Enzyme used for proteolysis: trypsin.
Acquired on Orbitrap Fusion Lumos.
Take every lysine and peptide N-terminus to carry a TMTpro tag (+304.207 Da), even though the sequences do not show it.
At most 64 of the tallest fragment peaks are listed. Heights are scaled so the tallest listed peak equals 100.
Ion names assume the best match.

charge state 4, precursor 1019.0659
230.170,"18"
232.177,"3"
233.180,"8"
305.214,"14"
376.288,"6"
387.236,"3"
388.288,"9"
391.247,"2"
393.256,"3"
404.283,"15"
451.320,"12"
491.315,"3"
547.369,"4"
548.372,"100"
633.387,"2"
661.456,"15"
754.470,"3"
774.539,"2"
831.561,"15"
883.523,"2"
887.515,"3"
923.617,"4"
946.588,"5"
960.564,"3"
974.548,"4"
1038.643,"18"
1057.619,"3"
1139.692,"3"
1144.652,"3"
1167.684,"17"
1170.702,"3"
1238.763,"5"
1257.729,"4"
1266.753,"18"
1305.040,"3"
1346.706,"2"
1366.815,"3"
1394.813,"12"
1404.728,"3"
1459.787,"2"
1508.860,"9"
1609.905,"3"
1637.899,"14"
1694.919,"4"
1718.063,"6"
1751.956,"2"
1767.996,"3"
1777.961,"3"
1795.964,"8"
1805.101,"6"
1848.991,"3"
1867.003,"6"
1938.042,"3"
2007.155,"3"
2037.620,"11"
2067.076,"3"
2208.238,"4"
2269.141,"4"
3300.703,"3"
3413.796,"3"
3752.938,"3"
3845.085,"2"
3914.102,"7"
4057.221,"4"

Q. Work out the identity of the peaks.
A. {"y1 +K": 451.320, "y2 +P": 548.372, "y3 +L": 661.456, "y4 +L": 774.539, "y5 +G": 831.561, "y6 +D": 946.588, "y8 2+ +KE": 754.470, "y10 +PL": 1718.063, "y11 +S": 1805.101, "y12 2+ +D": 960.564, "y13 +S": 2007.155, "b1 +V": 404.283, "b2 +S": 491.315, "b3 +K": 923.617, "b4 +D": 1038.643, "b5 +E": 1167.684, "b6 +V": 1266.753, "b7 +Q": 1394.813, "b8 +N": 1508.860, "b9 +E": 1637.899, "b10 +G": 1694.919, "b11 +T": 1795.964, "b12 +A": 1867.003, "b13 +A": 1938.042, "b14 +E": 2067.076, "b16 +SD": 2269.141, "y7-H2O": 1057.619, "b11-H2O": 1777.961, "b12-H2O": 1848.991, "a1": 376.288, "a5": 1139.692, "a6": 1238.763, "a7": 1366.815, "a9": 1609.905, "internal-PLKED": 887.515, "intact tag": 305.214}

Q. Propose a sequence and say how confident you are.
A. VSKDEVQNEGTAAESDSPLKEDGLLPK (prob. 0.99)